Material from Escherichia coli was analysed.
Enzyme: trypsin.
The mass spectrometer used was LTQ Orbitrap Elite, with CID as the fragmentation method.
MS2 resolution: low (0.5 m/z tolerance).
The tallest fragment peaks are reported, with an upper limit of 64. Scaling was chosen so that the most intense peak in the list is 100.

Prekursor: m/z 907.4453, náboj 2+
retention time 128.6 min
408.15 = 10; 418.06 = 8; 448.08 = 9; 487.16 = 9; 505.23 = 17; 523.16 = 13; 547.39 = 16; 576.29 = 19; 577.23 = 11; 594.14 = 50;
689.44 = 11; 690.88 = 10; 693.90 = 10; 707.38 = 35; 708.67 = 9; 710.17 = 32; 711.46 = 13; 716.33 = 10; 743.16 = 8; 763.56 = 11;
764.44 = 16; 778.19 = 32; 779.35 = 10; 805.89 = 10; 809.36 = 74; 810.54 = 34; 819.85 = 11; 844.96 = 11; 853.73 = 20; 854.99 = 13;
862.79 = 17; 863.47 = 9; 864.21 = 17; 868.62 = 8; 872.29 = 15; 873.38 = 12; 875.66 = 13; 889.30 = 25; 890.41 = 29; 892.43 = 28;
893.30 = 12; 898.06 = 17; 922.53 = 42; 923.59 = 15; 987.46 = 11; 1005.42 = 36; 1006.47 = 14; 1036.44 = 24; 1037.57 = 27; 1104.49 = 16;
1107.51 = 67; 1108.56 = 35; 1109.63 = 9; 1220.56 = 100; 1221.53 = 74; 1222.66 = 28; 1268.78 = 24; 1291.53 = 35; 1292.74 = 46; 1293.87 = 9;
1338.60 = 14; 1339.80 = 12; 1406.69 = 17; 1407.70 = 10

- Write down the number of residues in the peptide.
  A total of 18 residues.

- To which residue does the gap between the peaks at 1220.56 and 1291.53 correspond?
  Here the gap is 70.97, a match for alanine (A) with its residue mass of 71.04.

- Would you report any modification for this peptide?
  None to report.

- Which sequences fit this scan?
  SGVSHELVLNAIADCQSA
Probability: 99%

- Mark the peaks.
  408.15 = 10 y4; 418.06 = 8 n/a; 448.08 = 9 n/a; 487.16 = 9 n/a; 505.23 = 17 n/a; 523.16 = 13 y5; 547.39 = 16 n/a; 576.29 = 19 n/a; 577.23 = 11 n/a; 594.14 = 50 y6;
689.44 = 11 n/a; 690.88 = 10 n/a; 693.90 = 10 n/a; 707.38 = 35 y7; 708.67 = 9 n/a; 710.17 = 32 b7; 711.46 = 13 n/a; 716.33 = 10 n/a; 743.16 = 8 n/a; 763.56 = 11 n/a;
764.44 = 16 n/a; 778.19 = 32 y8; 779.35 = 10 y8 13C; 805.89 = 10 n/a; 809.36 = 74 b8; 810.54 = 34 b8 13C; 819.85 = 11 n/a; 844.96 = 11 n/a; 853.73 = 20 n/a; 854.99 = 13 n/a;
862.79 = 17 n/a; 863.47 = 9 n/a; 864.21 = 17 n/a; 868.62 = 8 n/a; 872.29 = 15 n/a; 873.38 = 12 n/a; 875.66 = 13 n/a; 889.30 = 25 n/a; 890.41 = 29 n/a; 892.43 = 28 y9;
893.30 = 12 y9 13C; 898.06 = 17 n/a; 922.53 = 42 b9; 923.59 = 15 b9 13C; 987.46 = 11 y10-18; 1005.42 = 36 y10; 1006.47 = 14 y10 13C; 1036.44 = 24 b10; 1037.57 = 27 n/a; 1104.49 = 16 y11;
1107.51 = 67 b11; 1108.56 = 35 b11 13C; 1109.63 = 9 n/a; 1220.56 = 100 b12; 1221.53 = 74 b12 13C; 1222.66 = 28 n/a; 1268.78 = 24 n/a; 1291.53 = 35 b13; 1292.74 = 46 n/a; 1293.87 = 9 n/a;
1338.60 = 14 n/a; 1339.80 = 12 n/a; 1406.69 = 17 b14; 1407.70 = 10 b14 13C

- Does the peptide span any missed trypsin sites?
  It has none.

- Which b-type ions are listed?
  b7, b8, b9, b10, b11, b12, b13 and b14.

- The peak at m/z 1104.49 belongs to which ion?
  The ion observed at m/z 1104.49 is y11. It represents the last 11 residues (VLNAIADCQSA), charge 1+.